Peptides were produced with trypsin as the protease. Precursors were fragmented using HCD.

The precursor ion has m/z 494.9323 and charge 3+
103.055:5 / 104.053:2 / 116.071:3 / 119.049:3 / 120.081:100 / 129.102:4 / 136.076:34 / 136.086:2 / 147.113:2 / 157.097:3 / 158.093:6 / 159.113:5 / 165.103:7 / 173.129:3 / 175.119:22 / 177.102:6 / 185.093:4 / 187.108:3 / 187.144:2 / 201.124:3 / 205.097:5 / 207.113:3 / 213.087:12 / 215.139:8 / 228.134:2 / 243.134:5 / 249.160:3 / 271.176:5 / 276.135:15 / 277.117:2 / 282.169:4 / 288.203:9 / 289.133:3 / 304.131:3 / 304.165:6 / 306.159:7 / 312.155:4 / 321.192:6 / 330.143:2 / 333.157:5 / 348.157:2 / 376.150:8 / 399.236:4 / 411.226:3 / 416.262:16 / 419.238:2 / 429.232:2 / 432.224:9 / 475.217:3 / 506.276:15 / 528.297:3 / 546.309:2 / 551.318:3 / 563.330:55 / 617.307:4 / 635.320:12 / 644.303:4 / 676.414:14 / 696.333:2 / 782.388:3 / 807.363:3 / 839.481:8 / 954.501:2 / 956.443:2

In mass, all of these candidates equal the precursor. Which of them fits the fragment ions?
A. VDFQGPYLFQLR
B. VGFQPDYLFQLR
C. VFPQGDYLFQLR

Candidate B, VGFQPDYLFQLR. The b and y ions that match come to 9 for A, 13 for B and 11 for C.

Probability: 0.99
What each peak is: 120.08 immonium F; 129.10 a2; 136.08 immonium Y; 157.10 b2; 158.09 y1-NH3; 175.12 y1; 177.10 internal-GF-CO; 185.09 internal-PD-CO; 205.10 internal-GF; 213.09 internal-PD; 271.18 y2-NH3; 276.14 internal-FQ; 282.17 y4++; 288.20 y2; 304.17 b3; 333.16 internal-GFQ; 376.15 internal-PDY; 399.24 y3-NH3; 416.26 y3; 432.22 b4; 546.31 y4-NH3; 563.33 y4; 644.30 b6; 676.41 y5; 807.36 b7; 839.48 y6; 954.50 y7
Another precursor seems to contribute: LESVVSSFESIMR [z=3] - 243.13 b2; 306.16 y2; 429.23 b4; 506.28 y4; 635.32 y5; 782.39 y6